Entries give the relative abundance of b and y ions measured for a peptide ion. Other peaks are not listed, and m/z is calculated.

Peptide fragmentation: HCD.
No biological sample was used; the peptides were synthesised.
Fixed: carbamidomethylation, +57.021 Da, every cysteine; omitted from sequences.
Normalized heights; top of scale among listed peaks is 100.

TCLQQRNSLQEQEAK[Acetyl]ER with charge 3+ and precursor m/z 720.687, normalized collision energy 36
949.988 100 (y15++)
931.448 63 (y7+)
262.086 58 (b2+)
674.347 54 (y5+)
545.304 52 (y4+)
802.405 50 (y6+)
893.446 48 (y14++)
1059.506 43 (y8+)
829.416 28 (y13++)
175.119 24 (y1+)
765.387 19 (y12++)
1101.547 19 (b9+)
474.267 17 (y3+)
988.463 17 (b8+)
304.162 11 (y2+)
375.170 11 (b3+)
494.735 10 (b8++)
1030.003 9 (y16++)
1172.591 8 (y9+)
1229.606 8 (b10+)
451.219 6 (b7++)
901.431 6 (b7+)
1259.623 6 (y10+)
787.388 3 (b6+)
1373.666 3 (y11+)
394.198 2 (b6++)
503.228 2 (b4+)
1358.648 2 (b11+)

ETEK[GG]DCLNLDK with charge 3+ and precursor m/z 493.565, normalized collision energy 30
489.267 100 (y4+)
602.351 53 (y5+)
262.140 52 (y2+)
375.224 34 (y3+)
147.113 25 (y1+)
762.381 19 (y6+)
877.408 17 (y7+)
560.277 13 (y8++)
381.694 7 (y6++)
231.098 6 (b2+)
717.305 5 (b5+)
359.156 4 (b5++)
301.679 3 (y5++)
439.208 2 (y7++)
624.798 2 (y9++)
675.322 2 (y10++)
245.137 1 (y4++)
1119.546 1 (y8+)

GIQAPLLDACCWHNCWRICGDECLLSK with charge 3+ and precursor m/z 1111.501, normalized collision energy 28
299.171 100 (b3+)
1482.148 36 (y23++)
370.208 35 (b4+)
1320.537 20 (y20++)
171.113 18 (b2+)
749.386 13 (y6+)
1263.024 13 (y19++)
234.145 11 (y2+)
1517.666 11 (y24++)
1377.079 9 (y21++)
147.113 5 (y1+)
467.261 5 (b5+)
693.429 5 (b7+)
974.435 5 (y15++)
620.344 4 (y5+)
808.456 4 (b8+)
848.884 4 (y13++)
905.905 4 (y14++)
921.435 4 (y8+)
1067.474 4 (y16++)
1147.490 4 (y17++)
1433.621 4 (y22++)
1194.549 2 (y10+)
1350.650 2 (y11+)

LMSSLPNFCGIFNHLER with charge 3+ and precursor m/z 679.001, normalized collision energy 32
752.362 100 (y12++)
815.416 27 (y6+)
985.521 27 (y8+)
1145.552 24 (y9+)
245.132 20 (b2+)
1292.620 16 (y10+)
1503.716 13 (y12+)
646.814 11 (y10++)
668.347 11 (y5+)
554.305 9 (y4+)
703.835 9 (y11++)
808.904 9 (y13++)
895.936 9 (y15++)
175.119 8 (y1+)
1406.663 8 (y11+)
304.162 7 (y2+)
417.246 7 (y3+)
332.164 5 (b3+)
928.500 5 (y7+)
573.280 4 (y9++)
419.196 3 (b4+)
532.280 2 (b5+)
852.420 2 (y14++)
961.456 2 (y16++)
408.212 1 (y6++)
493.264 1 (y8++)

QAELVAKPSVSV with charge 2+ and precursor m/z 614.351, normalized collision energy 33
687.404 100 (y7+)
488.271 95 (y5+)
205.118 74 (y2+)
200.103 68 (b2+)
786.472 68 (y8+)
329.146 62 (b3+)
616.366 44 (y6+)
899.556 32 (y9+)
1028.599 29 (y10+)
442.230 22 (b4+)
118.086 15 (y1+)
541.298 8 (b5+)
740.430 7 (b7+)
304.187 6 (y3+)
612.335 6 (b6+)

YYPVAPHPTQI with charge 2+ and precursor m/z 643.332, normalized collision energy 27
480.269 100 (y9++)
959.531 60 (y9+)
763.410 16 (y7+)
327.134 13 (b2+)
692.373 13 (y6+)
458.261 8 (y4+)
862.478 6 (y8+)
561.801 4 (y10++)
260.160 2 (y2+)
595.320 2 (y5+)
424.187 1 (b3+)

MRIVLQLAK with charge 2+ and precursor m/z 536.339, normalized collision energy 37
741.444 100 (b6+)
613.385 48 (b5+)
147.113 42 (y1+)
218.150 35 (y2+)
854.528 32 (b7+)
500.301 26 (b4+)
925.565 19 (b8+)
371.226 13 (b6++)
331.234 11 (y3+)
307.196 8 (b5++)
288.149 7 (b2+)
401.233 4 (b3+)
572.377 3 (y5+)
784.529 3 (y7+)
250.654 2 (b4++)
427.768 2 (b7++)
459.293 2 (y4+)
671.445 2 (y6+)

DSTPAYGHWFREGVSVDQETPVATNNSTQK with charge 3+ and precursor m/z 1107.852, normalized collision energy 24
1059.543 100 (y10+)
1132.006 50 (b20++)
1081.482 25 (b19++)

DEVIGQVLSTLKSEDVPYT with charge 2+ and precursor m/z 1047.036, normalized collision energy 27
380.182 100 (y3+)
1713.891 22 (b16+)
344.145 21 (b3+)
741.378 17 (b7+)
283.129 13 (y2+)
245.077 11 (b2+)
854.462 10 (b8+)
1352.694 10 (y12+)
1614.822 10 (b15+)
1239.610 9 (y11+)
457.229 6 (b4+)
1155.626 6 (b11+)
1370.753 6 (b13+)
1451.763 6 (y13+)
938.447 5 (y8+)
807.915 4 (b15++)

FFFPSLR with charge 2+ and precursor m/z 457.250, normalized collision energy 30
619.356 100 (y5+)
472.288 91 (y4+)
295.144 37 (b2+)
766.425 18 (y6+)
236.648 13 (y4++)
310.182 9 (y5++)
175.119 6 (y1+)
375.235 5 (y3+)
288.203 2 (y2+)

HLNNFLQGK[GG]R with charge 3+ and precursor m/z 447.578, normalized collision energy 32
602.337 100 (y4+)
479.236 92 (b4+)
626.305 51 (b5+)
474.278 50 (y3+)
175.119 41 (y1+)
251.150 21 (b2+)
715.421 21 (y5+)
365.193 8 (b3+)
739.389 8 (b6+)
417.257 7 (y2+)
358.214 3 (y5++)
976.532 3 (y7+)